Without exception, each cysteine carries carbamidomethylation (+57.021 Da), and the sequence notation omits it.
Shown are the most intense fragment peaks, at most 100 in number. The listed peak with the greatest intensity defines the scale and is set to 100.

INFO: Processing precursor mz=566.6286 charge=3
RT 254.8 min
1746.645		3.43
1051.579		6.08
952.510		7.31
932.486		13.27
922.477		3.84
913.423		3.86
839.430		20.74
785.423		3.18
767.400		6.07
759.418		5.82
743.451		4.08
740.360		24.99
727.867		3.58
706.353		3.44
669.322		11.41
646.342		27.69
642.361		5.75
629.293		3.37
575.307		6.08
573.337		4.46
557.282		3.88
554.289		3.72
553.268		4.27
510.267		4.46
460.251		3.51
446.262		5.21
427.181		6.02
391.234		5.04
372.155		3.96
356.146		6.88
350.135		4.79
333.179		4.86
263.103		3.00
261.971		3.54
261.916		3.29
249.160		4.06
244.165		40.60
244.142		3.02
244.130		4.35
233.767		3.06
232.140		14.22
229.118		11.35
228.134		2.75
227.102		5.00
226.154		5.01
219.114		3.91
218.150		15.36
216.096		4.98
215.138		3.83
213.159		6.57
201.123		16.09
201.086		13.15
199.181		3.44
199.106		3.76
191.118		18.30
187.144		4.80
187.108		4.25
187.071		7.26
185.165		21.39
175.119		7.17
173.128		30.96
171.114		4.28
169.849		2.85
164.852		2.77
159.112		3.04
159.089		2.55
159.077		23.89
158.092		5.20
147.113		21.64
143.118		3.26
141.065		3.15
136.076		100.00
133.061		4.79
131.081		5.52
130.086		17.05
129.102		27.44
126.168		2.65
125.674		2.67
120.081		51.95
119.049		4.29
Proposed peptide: ASSSNTVVIVADYFPK (99%)
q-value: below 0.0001; Neutral mass: 1696.864 Da; Order not fixed by the main ion series: A1-S2, S3-V7, D12-Y13
Fragment annotation: {"147.11": "y1 +K", "244.17": "y2 +P", "391.23": "y3 +F", "669.32": "y5 +DY", "740.36": "y6 +A", "839.43": "y7 +V", "952.51": "y8 +I", "1051.58": "y9 +V", "159.08": "b2 +AS", "129.10": "y1-H2O", "130.09": "y1-NH3", "226.15": "y2-H2O", "141.07": "b2-H2O", "629.29": "b7-H2O", "131.08": "a2", "143.12": "int. VA-CO", "171.11": "int. VA", "173.13": "int. TV-CO", "185.17": "int. VI-CO", "187.07": "int. AD", "201.12": "int. TV", "213.16": "int. VI", "216.10": "int. NT", "350.14": "int. ADY", "120.08": "imm F", "136.08": "imm Y"}

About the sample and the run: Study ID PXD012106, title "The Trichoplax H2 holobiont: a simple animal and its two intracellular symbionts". The sample derives from Trichoplax sp. H2. The sample: material: whole animals. The protein sample was treated with trypsin for digestion. MS instrument: Q Exactive | fragmentation: HCD.